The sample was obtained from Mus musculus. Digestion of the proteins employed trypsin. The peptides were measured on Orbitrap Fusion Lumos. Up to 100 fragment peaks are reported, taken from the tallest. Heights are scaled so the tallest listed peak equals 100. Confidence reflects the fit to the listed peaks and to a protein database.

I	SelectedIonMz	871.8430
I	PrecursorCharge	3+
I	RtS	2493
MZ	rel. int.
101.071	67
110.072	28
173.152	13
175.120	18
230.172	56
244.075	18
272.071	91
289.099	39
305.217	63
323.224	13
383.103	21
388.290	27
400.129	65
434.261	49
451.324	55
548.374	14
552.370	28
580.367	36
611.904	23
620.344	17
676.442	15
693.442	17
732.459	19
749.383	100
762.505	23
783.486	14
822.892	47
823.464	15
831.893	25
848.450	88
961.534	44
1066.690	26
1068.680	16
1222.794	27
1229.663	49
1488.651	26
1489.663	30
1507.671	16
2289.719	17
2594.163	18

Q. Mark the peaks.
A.
451.324	y1
580.367	y2
1222.794	y5
611.904	y5 2+
783.486	y9 2+
434.261	b1
620.344	b2
749.383	b3
848.450	b4
961.534	b5
101.071	immonium Q
305.217	intact tag

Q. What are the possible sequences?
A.
1. [+304.2071]-EWEVLSSQGAPLK[+304.2071]EK[+304.2071] | 99%

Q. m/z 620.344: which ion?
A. At m/z 620.344: b2, corresponding to the first 2 residues (EW), charge 1+.